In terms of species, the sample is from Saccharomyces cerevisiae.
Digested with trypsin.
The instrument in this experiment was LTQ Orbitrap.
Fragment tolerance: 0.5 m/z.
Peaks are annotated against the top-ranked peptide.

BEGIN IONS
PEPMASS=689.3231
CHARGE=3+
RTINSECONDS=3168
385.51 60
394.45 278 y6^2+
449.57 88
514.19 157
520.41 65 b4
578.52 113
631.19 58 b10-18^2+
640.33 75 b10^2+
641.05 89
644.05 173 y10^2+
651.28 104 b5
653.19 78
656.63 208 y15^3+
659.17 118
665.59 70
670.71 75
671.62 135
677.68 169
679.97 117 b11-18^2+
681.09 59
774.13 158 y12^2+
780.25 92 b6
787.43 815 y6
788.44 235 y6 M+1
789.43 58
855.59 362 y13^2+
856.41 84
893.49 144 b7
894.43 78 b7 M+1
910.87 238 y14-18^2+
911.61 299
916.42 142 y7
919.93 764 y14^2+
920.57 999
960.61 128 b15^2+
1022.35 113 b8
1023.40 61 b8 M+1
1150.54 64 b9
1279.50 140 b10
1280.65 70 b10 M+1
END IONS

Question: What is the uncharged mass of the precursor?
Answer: Applying (m/z − 1.00728) × 3 yields 2064.947 Da.

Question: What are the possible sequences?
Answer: {"VKEYMEIEQEPYNEHK": "secure"}

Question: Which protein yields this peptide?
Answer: ATP-dependent bile acid permease (YBT1, P32386), residues 1353 to 1368.

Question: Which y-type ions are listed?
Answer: y6, y7, y10, y12, y13, y14 and y15.

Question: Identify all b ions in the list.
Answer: b4, b5, b6, b7, b8, b9, b10 and b15.

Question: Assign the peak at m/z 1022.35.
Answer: Peak m/z 1022.35 -> b8: the first 8 residues (VKEYMEIE), charge 1+.